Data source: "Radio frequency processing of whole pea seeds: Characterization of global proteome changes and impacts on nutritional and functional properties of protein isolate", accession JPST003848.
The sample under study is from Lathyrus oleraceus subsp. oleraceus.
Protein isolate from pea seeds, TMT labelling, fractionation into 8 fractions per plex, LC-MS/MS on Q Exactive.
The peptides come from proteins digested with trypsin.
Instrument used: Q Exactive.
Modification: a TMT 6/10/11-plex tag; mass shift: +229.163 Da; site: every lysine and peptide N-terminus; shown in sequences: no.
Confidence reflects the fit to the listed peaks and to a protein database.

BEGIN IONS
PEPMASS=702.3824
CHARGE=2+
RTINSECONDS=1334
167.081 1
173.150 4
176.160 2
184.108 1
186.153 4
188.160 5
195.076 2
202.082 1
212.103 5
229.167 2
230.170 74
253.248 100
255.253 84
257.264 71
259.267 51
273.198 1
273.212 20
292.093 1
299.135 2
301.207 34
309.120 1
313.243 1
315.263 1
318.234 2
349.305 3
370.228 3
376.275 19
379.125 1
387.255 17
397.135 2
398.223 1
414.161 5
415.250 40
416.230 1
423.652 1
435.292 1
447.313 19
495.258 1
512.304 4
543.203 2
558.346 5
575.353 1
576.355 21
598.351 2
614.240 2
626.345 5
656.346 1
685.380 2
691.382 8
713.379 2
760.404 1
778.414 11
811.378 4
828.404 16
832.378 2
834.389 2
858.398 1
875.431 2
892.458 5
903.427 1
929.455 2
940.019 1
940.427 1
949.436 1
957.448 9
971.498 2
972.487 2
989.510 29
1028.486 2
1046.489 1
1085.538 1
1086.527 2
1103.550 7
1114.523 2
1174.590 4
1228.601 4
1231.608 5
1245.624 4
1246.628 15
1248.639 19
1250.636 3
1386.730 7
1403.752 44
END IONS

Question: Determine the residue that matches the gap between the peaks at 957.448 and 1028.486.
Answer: Observed difference: 71.038. Matching residue: alanine (A). Residue mass: 71.037.

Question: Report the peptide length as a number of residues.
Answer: The peptide is 9 residues long.

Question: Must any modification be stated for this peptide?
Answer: No, there is none to report.

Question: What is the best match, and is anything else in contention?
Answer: ANPNSDEAK (high)

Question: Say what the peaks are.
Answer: 376.275 -> y1+; 447.313 -> y2+; 576.355 -> y3+; 691.382 -> y4+; 778.414 -> y5+; 892.458 -> y6+; 989.510 -> y7+; 495.258 -> y7++; 1103.550 -> y8+; 301.207 -> b1+; 415.250 -> b2+; 512.304 -> b3+; 626.345 -> b4+; 713.379 -> b5+; 828.404 -> b6+; 957.448 -> b7+; 1028.486 -> b8+; 558.346 -> y3-H2O+; 760.404 -> y5-H2O+; 875.431 -> y6-NH3+; 971.498 -> y7-H2O+; 972.487 -> y7-NH3+; 1085.538 -> y8-H2O+; 1086.527 -> y8-NH3+; 398.223 -> b2-NH3+; 811.378 -> b6-NH3+; 940.427 -> b7-NH3+; 273.212 -> a1+; 387.255 -> a2+; 598.351 -> a4+; 685.380 -> a5+; 929.455 -> a7+; 1403.752 -> p+; 299.135 -> PNS internal; 414.161 -> PNSD internal; 543.203 -> PNSDE internal; 614.240 -> PNSDEA internal; 230.170 -> intact tag

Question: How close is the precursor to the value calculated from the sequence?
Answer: The deviation from the calculated m/z of 702.3802 is +3.2 ppm.

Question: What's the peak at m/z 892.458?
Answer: Peak m/z 892.458 -> y6+: the last 6 residues (NSDEAK), charge 1+.

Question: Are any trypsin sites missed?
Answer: None present.

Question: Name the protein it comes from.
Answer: Lipocalin/cytosolic fatty-acid binding domain-containing protein (KIW84_040232, A0A9D4X6Z1, Pisum sativum), residues 76 to 84.